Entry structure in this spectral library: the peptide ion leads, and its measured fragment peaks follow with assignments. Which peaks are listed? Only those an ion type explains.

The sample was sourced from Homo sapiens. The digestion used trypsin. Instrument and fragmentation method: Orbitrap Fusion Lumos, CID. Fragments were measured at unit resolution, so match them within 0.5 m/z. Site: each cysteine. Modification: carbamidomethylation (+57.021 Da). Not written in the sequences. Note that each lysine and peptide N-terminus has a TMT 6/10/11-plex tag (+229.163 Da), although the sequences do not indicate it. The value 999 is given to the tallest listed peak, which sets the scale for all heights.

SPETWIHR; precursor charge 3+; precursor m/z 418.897
159.1 207 immonium W
175.1 105 y1
213.2 107 y3++
306.3 283 y4++
312.3 492 y2
356.7 390 y5++
413.0 999 prec-H2O+++
425.3 502 y3
426.2 61 y3 isotope
515.3 188 a3
540.7 123 b7++
543.3 429 b3
544.2 54 b3 isotope
611.4 267 y4
644.3 460 b4
645.2 95 b4 isotope
712.4 77 y5
713.3 36 y5 isotope
830.4 182 b5
943.6 37 b6
Confidence: 0.99

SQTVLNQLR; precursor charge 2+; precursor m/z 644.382
271.2 56 y2-NH3
317.2 151 b1
399.3 43 y3-NH3
416.3 50 y3
417.3 63 a2
427.4 59 b2-H2O
445.3 196 b2
513.3 116 y4-NH3
518.3 60 a3
528.3 95 b3-H2O
530.3 140 y4
546.3 515 b3
617.4 191 a4
626.5 164 y5-NH3
627.4 258 b4-H2O
635.7 999 prec-H2O++
742.5 225 y6
758.5 716 b5
759.5 53 b5 isotope
843.6 383 y7
872.5 329 b6
954.6 48 y8-NH3
971.6 419 y8
982.6 37 b7-H2O
1000.6 516 b7
1001.6 38 b7 isotope
1085.7 51 a8
1113.7 456 b8
1114.8 43 b8 isotope
Confidence: 0.99